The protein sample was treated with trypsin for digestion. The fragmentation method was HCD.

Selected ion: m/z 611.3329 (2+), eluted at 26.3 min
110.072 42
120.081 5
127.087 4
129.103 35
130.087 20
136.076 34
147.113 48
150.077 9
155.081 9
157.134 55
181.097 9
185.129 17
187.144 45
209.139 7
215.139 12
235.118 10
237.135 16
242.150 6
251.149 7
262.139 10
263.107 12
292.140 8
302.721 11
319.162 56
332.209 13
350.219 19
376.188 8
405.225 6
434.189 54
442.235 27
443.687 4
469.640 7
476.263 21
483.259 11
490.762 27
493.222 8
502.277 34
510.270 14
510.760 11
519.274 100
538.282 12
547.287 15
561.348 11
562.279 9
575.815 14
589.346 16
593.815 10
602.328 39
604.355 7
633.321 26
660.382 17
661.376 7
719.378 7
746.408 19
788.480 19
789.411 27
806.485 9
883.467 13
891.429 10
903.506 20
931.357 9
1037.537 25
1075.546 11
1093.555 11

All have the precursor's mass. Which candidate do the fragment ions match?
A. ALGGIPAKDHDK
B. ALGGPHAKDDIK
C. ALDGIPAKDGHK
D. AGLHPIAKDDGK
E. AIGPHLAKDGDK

Option E: AIGPHLAKDGDK. Looking at matched b and y ions, we get 10 for A, 9 for B, 7 for C, 16 for D and 22 for E.

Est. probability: 0.99
Fragment matches:
- y10++, 519.274
- y3, 319.162
- a2, 157.134
- y4, 434.189
- y1, 147.113
- H immonium, 110.072
- prec-H2O++, 602.328
- y1-H2O, 129.103
- y9++, 490.762
- y8++, 442.235
- y6, 633.321
- y10, 1037.537
- b5, 476.263
- y1-NH3, 130.087
- b9, 903.506
- b8, 788.480
- y7, 746.408
- b7, 660.382
- b2, 185.129
- b6, 589.346
- y11++, 575.815
- y10-H2O++, 510.270
- y8, 883.467
- b11++, 538.282
- a6, 561.348
- b11, 1075.546
- y10-NH3++, 510.760
- internal PH, 235.118
- y2, 262.139
- internal GP, 155.081
- y5, 562.279
- internal GPH, 292.140
- internal HL, 251.149
- internal IGPH, 405.225
- b3, 242.150
- internal GP-CO, 127.087